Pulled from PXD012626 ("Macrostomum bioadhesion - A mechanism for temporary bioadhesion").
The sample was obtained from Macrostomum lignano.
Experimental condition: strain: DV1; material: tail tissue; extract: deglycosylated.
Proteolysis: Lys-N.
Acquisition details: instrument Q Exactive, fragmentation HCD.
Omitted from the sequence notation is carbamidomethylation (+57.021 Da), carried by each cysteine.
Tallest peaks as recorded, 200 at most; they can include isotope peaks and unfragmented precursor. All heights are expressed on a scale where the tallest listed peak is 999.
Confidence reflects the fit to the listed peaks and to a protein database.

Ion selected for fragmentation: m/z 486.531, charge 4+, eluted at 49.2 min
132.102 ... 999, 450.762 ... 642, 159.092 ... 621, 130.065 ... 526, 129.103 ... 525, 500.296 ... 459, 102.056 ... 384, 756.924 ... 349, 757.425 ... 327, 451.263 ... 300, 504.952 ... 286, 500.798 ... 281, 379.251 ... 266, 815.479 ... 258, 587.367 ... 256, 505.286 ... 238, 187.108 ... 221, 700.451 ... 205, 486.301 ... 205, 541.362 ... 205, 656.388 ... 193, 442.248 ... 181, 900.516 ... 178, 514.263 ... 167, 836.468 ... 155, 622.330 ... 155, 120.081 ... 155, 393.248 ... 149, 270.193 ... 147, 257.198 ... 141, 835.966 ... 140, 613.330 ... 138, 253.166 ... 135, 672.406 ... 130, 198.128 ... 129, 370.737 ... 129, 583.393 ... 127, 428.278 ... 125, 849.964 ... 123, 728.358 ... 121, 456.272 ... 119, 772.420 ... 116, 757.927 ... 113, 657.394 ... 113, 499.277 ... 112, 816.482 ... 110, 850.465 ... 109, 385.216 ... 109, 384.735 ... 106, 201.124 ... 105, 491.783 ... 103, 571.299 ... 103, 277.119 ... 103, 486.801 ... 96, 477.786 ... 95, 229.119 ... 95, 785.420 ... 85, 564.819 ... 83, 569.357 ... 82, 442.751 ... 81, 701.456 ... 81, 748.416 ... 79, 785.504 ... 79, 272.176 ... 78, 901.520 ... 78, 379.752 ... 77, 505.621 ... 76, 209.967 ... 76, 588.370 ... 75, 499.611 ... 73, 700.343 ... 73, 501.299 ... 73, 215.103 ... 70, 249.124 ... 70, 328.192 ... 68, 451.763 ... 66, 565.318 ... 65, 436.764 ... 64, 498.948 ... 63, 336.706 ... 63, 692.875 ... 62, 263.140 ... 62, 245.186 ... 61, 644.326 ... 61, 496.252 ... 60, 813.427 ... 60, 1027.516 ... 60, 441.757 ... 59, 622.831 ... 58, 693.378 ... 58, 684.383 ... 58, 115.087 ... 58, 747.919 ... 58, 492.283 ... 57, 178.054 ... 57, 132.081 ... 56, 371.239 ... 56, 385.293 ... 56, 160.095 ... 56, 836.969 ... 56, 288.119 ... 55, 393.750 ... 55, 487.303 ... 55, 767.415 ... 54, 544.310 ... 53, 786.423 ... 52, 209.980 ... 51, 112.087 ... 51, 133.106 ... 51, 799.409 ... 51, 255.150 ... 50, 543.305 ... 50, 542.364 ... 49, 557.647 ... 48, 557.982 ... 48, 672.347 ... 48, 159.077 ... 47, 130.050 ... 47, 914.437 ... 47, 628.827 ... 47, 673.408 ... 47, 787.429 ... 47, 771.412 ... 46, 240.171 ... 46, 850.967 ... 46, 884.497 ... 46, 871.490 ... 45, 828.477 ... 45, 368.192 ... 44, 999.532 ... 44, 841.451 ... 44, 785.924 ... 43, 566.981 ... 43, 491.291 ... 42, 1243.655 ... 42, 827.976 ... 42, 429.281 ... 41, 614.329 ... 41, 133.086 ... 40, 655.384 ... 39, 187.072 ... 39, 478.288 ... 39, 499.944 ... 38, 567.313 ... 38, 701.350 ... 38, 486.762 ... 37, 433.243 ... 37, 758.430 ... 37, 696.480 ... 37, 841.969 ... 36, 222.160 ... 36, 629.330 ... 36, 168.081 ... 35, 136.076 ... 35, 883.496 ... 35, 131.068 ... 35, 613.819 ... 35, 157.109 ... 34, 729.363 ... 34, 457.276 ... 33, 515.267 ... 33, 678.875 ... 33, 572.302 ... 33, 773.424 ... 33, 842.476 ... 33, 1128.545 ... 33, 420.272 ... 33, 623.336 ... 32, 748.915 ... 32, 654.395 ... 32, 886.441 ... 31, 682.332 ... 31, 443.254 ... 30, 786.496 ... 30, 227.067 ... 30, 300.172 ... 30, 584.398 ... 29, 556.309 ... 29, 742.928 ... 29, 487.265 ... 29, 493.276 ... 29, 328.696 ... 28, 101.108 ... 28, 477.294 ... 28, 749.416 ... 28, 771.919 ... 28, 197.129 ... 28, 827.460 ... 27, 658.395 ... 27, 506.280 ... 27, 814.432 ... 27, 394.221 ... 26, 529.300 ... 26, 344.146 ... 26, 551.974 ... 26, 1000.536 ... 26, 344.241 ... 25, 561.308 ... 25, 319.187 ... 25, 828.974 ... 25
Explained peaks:
132.102,y1 +L
245.186,y2 +L
587.367,y4 +RW
700.451,y5 +L
815.479,y6 +D
257.198,b2 +KK
129.103,b2++
385.293,b3 +K
672.406,b6 +TGE
336.706,b6++
393.248,b7++ +I
900.516,b8 +D
450.762,b8++
500.296,b9++ +V
564.819,b10++ +E
1243.655,b11 +D
622.330,b11++
678.875,b12++ +L
756.924,b13++ +R
504.952,b13+++
849.964,b14++ +W
566.981,b14+++
569.357,y4-H2O
571.299,y9-NH3++
240.171,b2-NH3
654.395,b6-H2O
655.384,b6-NH3
328.192,b6-NH3++
384.735,b7-NH3++
883.496,b8-NH3
441.757,b8-H2O++
442.248,b8-NH3++
491.291,b9-H2O++
491.783,b9-NH3++
556.309,b10-NH3++
613.330,b11-H2O++
613.819,b11-NH3++
747.919,b13-H2O++
748.416,b13-NH3++
841.451,b14-NH3++
101.108,a1
159.077,TG internal
187.072,GE internal
187.108,DV-CO internal
201.124,ID-CO internal
215.103,DV internal
229.119,ID internal
270.193,LR internal
272.176,WL-CO internal
288.119,TGE internal
300.172,WL internal
344.146,DVE internal
456.272,LRW internal
514.263,EDLR internal
102.056,imm(E)
112.087,imm(R-NH3)
159.092,imm(W)
133.106,y1 iso1
160.095,imm(W) iso1
328.696,b6-NH3++ iso1
393.750,b7++ iso1
442.751,b8-NH3++ iso1
443.254,b8-NH3++ iso2
451.263,b8++ iso1
451.763,b8++ iso2
457.276,LRW internal iso1
492.283,b9-NH3++ iso1
500.798,b9++ iso1
501.299,b9++ iso2
505.286,b13+++ iso1
505.621,b13+++ iso2
515.267,EDLR internal iso1
565.318,b10++ iso1
567.313,b14+++ iso1
588.370,y4 iso1
622.831,b11++ iso1
623.336,b11++ iso2
673.408,b6 iso1
701.456,y5 iso1
748.915,b13-NH3++ iso1
749.416,b13-NH3++ iso2
757.425,b13++ iso1
757.927,b13++ iso2
758.430,b13++ iso3
816.482,y6 iso1
850.465,b14++ iso1
850.967,b14++ iso2
901.520,b8 iso1
ID: KKKTGEIDVEDLRWLL, probability 0.99
Modified residues: none | Theoretical neutral mass: 1942.0888 Da | Bonds covered: 12 of 15 | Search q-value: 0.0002 | Observed mass: 1942.095 Da